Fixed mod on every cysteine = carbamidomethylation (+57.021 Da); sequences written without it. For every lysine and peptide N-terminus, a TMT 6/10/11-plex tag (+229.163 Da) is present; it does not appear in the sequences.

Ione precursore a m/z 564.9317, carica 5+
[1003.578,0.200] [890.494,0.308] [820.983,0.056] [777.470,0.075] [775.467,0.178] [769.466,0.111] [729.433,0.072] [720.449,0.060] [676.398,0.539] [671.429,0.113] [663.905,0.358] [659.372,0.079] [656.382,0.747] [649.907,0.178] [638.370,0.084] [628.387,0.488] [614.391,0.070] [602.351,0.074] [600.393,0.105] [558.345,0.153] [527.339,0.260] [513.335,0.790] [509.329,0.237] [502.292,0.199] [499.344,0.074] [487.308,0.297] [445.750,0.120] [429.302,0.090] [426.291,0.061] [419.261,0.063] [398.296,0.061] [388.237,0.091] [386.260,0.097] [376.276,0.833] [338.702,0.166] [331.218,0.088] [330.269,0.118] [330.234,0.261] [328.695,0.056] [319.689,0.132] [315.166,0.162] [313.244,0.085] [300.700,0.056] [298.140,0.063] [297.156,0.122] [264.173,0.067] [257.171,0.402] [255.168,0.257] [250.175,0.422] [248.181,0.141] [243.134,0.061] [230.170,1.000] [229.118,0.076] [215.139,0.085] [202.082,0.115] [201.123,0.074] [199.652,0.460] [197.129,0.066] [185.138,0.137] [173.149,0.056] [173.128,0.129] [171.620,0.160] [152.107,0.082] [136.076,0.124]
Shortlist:
* M[Oxidation]LTELEKALNSIIDVYHK (strong, 90%)
Modified residues: oxidation on M1 | Formula: C119[13C]12H217N26[15N]3O36S | Share of listed intensity explained: 56% | Bonds covered: 8 of 17 | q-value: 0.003 | Taxon: Homo sapiens | Neutral mass: 2819.622 Da
Peak assignments:
136.076 → imm(Y)
230.170 → cleaved tag
257.171 → y2(2+)
297.156 → int(LNS-H2O)
315.166 → int(LNS)
338.702 → y3(2+)
376.276 → y1
388.237 → y4(2+)
426.291 → b2-CH4SO
445.750 → y5(2+)
502.292 → y6(2+)
513.335 → y2
527.339 → b3-CH4SO
558.345 → int(EKA)
600.393 → int(LEK)
602.351 → y8(2+)
656.382 → b4-CH4SO
659.372 → y9(2+)
671.429 → int(LEKA)
676.398 → y3
729.433 → int(ELEK)
769.466 → b5-CH4SO
775.467 → y4
890.494 → y5
1003.578 → y6

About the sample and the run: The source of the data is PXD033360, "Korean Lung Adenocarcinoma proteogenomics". Species sampled: Homo sapiens. Recorded for this sample: material: lung tissue; clinical group: never-smoker lung adenocarcinoma without EGFR or ALK alteration; extract: tryptic peptides, high-pH reversed-phase fraction, global proteome; fraction: 20. The peptides result from digestion with trypsin. Fragmentation by HCD; spectra measured on Q Exactive.